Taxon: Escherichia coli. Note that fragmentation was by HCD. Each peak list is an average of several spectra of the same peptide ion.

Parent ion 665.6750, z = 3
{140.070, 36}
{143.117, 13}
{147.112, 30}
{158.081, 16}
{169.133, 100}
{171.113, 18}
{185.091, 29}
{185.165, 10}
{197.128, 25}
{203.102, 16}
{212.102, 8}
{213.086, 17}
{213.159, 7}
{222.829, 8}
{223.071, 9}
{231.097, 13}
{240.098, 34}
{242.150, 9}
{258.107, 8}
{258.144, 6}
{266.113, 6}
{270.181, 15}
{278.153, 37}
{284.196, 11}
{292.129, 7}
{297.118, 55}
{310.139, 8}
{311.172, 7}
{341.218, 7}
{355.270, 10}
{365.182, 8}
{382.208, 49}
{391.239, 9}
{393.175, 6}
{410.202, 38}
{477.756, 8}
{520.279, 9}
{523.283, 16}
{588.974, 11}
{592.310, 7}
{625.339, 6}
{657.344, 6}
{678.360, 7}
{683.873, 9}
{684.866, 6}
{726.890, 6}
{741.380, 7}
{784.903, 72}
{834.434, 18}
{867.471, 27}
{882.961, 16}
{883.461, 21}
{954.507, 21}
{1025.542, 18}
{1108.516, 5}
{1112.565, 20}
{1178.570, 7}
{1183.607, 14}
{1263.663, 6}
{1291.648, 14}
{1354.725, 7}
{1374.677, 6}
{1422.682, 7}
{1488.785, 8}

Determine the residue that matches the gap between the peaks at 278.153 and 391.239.
The gap amounts to 113.086; the matching residue is leucine or isoleucine (L/I) at residue mass 113.084.

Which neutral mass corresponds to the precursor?
Evaluating 3 × (m/z − 1.00728) gives 1994.003 Da.

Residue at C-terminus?
K (lysine).

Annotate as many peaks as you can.
147.112 [y1], 278.153 [y2], 391.239 [y3], 625.339 [y5], 867.471 [y7], 683.873 [y11++], 741.380 [y12++], 784.903 [y13++], 834.434 [y14++], 882.961 [y15++], 588.974 [y15+++], 231.097 [b2], 213.086 [b2-H2O], 310.139 [b3-H2O], 203.102 [a2], 883.461 [y15++ 13C]

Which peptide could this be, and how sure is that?
ETPVSDETLREIYALMK
Reliability: secure
Lower-ranked matches: none